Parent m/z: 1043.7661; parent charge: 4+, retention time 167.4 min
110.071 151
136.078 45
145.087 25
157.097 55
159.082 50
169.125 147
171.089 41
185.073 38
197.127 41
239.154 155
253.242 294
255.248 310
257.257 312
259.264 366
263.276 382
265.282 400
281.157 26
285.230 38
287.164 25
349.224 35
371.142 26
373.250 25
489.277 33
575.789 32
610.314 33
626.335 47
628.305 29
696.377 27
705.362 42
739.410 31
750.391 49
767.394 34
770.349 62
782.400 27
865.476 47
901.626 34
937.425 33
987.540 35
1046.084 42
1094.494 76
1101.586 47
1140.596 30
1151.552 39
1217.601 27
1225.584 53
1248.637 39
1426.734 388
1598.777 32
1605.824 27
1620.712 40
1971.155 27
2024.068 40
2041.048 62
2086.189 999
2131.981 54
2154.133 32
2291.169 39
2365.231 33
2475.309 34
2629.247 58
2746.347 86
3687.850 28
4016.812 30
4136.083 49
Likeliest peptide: [+304.2071]-SMSC[+57.0215]PSTGLEEDVLAHIGNVASSVPVENFTIHGGLSR
Probability: 0.90
PTMs: a TMTpro tag on the N-terminus and carbamidomethylation on C4
Error: -6.8 ppm
Cleavages seen: 13 of 36
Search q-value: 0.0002
Neutral mass: 4171.035 Da
Order not shown by the fragments: S1-S3, P5-L9, E10-V13, L14-A15, G18-V24, P25-E27, F29-T30, G33-R37
What each peak is: imm H (110.071), y5 (489.277), b3 (610.314), y6 (626.335), y13-NH3++ (705.362), y7 (739.410), b4 (770.349), y9 (987.540), b8-H2O (1094.494), y10 (1101.586), b9 (1225.584), y13 (1426.734), y20 (2041.048), y21 (2154.133), y22 (2291.169), y24 (2475.309), b23-H2O (2629.247), b24 (2746.347)

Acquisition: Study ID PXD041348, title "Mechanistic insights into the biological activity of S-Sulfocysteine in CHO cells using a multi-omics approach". Source organism: Cricetulus griseus. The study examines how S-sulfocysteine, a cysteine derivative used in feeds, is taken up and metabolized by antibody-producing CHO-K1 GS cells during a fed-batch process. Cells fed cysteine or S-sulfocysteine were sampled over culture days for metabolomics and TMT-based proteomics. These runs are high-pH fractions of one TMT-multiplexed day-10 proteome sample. Recorded for this sample: run type: fraction series; strain: CHO-K1 GS; material: cells; extract: tryptic peptides, high pH reversed-phase fraction; fraction: fraction 3. Peptides were produced with trypsin as the protease. The data come from timsTOF Pro.